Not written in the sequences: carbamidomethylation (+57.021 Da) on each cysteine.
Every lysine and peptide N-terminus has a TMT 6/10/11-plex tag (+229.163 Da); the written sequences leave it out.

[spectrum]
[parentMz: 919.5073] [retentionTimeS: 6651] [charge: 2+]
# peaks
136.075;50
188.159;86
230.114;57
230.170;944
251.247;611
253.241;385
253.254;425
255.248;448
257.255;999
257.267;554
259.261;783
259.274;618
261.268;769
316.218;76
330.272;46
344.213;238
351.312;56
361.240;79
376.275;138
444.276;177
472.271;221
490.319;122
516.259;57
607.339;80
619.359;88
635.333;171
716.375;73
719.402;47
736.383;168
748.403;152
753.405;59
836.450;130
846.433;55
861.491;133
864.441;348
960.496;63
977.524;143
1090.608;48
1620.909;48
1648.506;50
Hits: {"NQYTQIIEENK": "99%"}
PTMs: only the fixed ones
Elemental formula: C75[13C]8H134N18[15N]2O26
Calculated mass: 1836.9987 Da
Bonds covered: 10 of 10
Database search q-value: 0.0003
Residues the ladder does not order: none
Peaks accounted for:
immonium Y 136.075
whole tag 230.170
a1 316.218
b1 344.213
y1 376.275
a2 444.276
b2 472.271
y2 490.319
a3 607.339
y3 619.359
b3 635.333
b4 736.383
y4 748.403
a5 836.450
b5-H2O 846.433
y5 861.491
b5 864.441
b6-NH3 960.496
b6 977.524
b7 1090.608

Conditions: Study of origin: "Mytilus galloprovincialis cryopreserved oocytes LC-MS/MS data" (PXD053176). The material is from Mytilus galloprovincialis. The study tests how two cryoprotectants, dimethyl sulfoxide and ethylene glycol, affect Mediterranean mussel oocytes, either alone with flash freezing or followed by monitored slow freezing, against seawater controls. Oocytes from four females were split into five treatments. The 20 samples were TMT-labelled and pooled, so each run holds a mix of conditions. The proteins were cleaved with trypsin. Instrument | LTQ Orbitrap Elite.